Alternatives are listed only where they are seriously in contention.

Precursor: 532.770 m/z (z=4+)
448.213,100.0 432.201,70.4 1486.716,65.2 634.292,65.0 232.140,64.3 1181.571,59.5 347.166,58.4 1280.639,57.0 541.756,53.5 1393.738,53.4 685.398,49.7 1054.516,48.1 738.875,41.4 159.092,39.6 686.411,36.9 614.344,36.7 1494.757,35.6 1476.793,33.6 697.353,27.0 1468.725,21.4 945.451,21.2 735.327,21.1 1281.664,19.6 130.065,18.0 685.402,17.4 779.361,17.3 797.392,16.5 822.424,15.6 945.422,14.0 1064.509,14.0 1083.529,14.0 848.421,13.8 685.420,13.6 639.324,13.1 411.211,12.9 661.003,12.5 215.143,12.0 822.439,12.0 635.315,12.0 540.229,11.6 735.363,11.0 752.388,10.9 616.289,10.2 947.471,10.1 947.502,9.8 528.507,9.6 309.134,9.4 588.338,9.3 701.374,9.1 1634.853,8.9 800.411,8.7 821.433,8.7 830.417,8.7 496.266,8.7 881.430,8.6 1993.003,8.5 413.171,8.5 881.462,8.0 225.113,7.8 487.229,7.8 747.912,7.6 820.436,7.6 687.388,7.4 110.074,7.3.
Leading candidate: M(ox)RQPITSDHVVLTWTDGR (confident)
Explained intensity: 61%; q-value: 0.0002; Source protein: Uncharacterized protein (D915_007343, A0A2H1C3K8); Protein positions: 198-215; Protein's organism: Fasciola hepatica; Measured neutral mass: 2127.051 Da; Order not shown by the fragments: R2-Q3, T6-S7, G17-R18
Annotated peaks: imm W = 159.09; y2 = 232.14; y5-17^2 = 309.13; y3 = 347.17; b3 = 432.20; y4 = 448.21; precursor-17^4 = 528.51; b9^2 = 541.76; y5-18 = 616.29; y5 = 634.29; y17^3 = 661.00; b12^2 = 697.35; y13-17^2 = 735.36; b13-18^2 = 738.88; y14^2 = 800.41; b7 = 830.42; y7 = 848.42; b8 = 945.45; y8 = 947.50; b9-18 = 1064.51; b10 = 1181.57; b11 = 1280.64; b12 = 1393.74; y13-18 = 1468.73; y13 = 1486.72; b13 = 1494.76

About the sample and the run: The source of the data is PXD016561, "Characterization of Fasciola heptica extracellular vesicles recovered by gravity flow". The sample was obtained from Fasciola hepatica. Conditions of this sample: material: extracellular vesicles from excretory-secretory products; time: adult stage, 5 h culture; extract: gravity flow dialysis isolation. The proteins had been digested by trypsin.